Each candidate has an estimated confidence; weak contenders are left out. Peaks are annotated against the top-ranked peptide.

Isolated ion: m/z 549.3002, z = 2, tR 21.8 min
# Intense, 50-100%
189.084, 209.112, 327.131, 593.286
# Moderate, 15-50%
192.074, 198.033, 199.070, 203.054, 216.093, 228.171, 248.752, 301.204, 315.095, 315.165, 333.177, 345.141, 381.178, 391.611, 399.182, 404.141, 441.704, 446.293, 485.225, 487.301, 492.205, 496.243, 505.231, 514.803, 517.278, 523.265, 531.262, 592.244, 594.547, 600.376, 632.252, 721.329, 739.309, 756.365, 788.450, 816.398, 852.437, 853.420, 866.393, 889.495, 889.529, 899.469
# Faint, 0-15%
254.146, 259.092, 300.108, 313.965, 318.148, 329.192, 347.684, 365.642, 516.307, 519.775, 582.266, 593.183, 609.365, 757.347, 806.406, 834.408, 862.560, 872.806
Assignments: 446.293 y4, 788.450 y7, 889.495 y8, 523.265 b5, 852.437 b8, 228.171 y2-18, 329.192 y6-17(2+), 318.148 b6-17(2+), 721.329 b7-18, 834.408 b8-18
Match: AHTNVESLVK
Confidence: 0.75
Runners-up: n/a
Precursor neutral mass: 1096.586 Da

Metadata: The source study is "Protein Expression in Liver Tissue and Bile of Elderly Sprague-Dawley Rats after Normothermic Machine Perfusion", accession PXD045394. The biological source of the sample is Rattus norvegicus. Experimental condition: strain: Sprague-Dawley; material: liver tissue. The enzyme used for digestion was trypsin. Mass spectrometer: impact II.